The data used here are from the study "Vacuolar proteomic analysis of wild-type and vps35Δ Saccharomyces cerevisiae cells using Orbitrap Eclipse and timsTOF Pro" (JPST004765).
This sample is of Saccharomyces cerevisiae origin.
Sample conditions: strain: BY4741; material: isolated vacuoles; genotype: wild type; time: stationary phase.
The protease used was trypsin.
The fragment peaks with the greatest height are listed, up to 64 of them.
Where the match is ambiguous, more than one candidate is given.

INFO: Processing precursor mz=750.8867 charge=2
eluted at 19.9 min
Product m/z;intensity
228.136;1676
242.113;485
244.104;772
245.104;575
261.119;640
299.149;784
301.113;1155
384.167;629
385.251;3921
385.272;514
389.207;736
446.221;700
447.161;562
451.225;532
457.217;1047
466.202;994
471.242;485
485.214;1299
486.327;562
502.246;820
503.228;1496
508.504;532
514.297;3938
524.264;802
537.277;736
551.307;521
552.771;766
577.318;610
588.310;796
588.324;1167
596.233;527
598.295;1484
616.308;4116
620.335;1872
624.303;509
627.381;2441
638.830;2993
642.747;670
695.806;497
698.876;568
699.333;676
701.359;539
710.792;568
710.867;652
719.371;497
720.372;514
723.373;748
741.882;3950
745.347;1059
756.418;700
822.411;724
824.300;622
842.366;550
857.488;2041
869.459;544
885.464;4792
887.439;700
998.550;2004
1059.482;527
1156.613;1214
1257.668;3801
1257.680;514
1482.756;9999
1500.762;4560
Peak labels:
* 885.464 = y7+
* 1500.762 = precursor+
* 616.308 = b6+
* 741.882 = precursor-H2O++
* 514.297 = y4+
* 385.251 = y3+
* 1257.668 = y11+
* 627.381 = y5+
* 998.550 = y8+
* 620.335 = y11-H2O++
* 503.228 = b5+
* 598.295 = b6-H2O+
* 485.214 = b5-H2O+
* 1156.613 = y10+
* 745.347 = b7+
* 588.310 = a6+
* 244.104 = b2+
* 756.418 = y6+
* 384.167 = b4-H2O+
Suggested sequence: GWTGTIEEIEPLR
Reliability: almost certain
Calculated mass: 1499.7620 Da | Precursor error: -2.1 ppm | Backbone bonds with an ion: 8 of 12 | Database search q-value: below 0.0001 | Taxon: Saccharomyces cerevisiae | Residues whose order the peaks leave open: G1-W2, G4-T5, P11-R13